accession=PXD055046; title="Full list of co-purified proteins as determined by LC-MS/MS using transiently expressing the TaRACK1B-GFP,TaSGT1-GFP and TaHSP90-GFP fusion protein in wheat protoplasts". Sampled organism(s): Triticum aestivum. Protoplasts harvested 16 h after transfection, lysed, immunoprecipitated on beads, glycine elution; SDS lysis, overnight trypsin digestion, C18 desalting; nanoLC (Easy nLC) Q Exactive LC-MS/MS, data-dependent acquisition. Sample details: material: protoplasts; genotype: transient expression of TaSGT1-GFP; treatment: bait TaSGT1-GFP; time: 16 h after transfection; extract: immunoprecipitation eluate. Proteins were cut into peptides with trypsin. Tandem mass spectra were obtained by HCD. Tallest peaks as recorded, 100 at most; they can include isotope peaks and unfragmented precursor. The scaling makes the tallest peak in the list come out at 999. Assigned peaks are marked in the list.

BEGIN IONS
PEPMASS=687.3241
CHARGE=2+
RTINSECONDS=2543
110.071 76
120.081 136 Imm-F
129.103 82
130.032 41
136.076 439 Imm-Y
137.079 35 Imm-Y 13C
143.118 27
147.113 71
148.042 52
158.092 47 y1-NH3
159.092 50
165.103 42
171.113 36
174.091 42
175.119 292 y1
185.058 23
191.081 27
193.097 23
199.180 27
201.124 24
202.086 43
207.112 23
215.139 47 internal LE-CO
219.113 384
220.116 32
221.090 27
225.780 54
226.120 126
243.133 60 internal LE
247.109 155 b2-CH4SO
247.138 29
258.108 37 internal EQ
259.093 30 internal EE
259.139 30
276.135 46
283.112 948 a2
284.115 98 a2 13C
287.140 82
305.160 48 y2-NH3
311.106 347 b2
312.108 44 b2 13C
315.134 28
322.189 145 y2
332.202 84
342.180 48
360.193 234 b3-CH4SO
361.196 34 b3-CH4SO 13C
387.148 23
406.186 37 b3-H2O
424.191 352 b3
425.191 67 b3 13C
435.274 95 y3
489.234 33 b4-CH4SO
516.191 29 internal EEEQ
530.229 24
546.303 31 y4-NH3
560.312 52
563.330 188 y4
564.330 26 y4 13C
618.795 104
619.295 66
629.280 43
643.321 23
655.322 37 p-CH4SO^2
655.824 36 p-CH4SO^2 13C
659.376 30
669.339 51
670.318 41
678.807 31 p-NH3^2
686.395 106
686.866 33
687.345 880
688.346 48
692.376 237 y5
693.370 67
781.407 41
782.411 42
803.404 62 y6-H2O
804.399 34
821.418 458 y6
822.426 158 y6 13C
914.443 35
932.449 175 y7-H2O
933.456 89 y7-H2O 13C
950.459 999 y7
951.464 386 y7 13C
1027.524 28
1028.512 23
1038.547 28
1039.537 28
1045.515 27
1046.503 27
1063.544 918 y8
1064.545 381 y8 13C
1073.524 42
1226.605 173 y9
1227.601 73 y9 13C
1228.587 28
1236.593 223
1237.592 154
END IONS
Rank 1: M[Oxidation]YLEEEQIFR - 0.99
Precursor mass error: +0.3 ppm
Matched intensity: 67%
Backbone bonds with an ion: 9 of 9